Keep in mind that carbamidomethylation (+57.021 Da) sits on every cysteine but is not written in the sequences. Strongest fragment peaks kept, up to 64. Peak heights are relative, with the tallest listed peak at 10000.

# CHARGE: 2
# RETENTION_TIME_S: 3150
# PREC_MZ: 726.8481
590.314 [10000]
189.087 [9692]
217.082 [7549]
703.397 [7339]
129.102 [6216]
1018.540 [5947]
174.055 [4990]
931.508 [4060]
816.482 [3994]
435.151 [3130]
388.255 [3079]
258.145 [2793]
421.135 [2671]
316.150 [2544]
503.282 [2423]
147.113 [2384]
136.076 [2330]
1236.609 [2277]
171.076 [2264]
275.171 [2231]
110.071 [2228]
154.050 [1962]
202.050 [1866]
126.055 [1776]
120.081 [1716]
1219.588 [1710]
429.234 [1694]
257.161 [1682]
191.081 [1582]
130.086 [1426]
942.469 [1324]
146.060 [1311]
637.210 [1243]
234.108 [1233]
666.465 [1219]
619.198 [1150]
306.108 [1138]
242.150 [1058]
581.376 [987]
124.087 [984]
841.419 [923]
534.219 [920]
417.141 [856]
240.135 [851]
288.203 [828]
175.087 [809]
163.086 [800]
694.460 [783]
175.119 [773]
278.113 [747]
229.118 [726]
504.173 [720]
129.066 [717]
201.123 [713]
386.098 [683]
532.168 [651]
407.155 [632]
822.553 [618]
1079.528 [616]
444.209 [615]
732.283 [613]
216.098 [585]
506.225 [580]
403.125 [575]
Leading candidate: SEW(diox)SDLLSDLQK
Conf.: 90%
Next best: none in contention
Calculated monoisotopic mass: 1451.6780 Da
Precursor error: +2.5 ppm
Explained intensity: 72%
Bond coverage: 10 of 11
Residues the ladder does not order: S1-E2
What each peak is:
590.31	y5
189.09	a2
217.08	b2
703.40	y6
129.10	y1-H2O
1018.54	y9
931.51	y8
816.48	y7
435.15	b3
388.26	y3
258.15	y2-NH3
421.14	internal W(diox)SD
316.15	internal SDL
503.28	y4
147.11	y1
1236.61	y10
275.17	y2
1219.59	y10-NH3
429.23	internal SDLL
257.16	y2-H2O
130.09	y1-NH3
637.21	b5
619.20	b5-H2O
306.11	internal W(diox)S
242.15	internal LQ
534.22	internal W(diox)SDL
417.14	b3-H2O
278.11	internal W(diox)S-CO
229.12	internal DL
504.17	b4-H2O
201.12	internal LS
407.16	a3
444.21	internal SDLQ
732.28	b6-H2O
403.13	internal W(diox)SD-H2O

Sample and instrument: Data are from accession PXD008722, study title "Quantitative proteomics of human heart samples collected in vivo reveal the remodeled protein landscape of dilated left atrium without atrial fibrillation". Taxon: Homo sapiens. Sample conditions: material: right atrium biopsy; clinical group: mitral valve regurgitation; fraction: 6. Digestion was done with trypsin. Fragmentation was carried out by HCD, with Q Exactive as the instrument.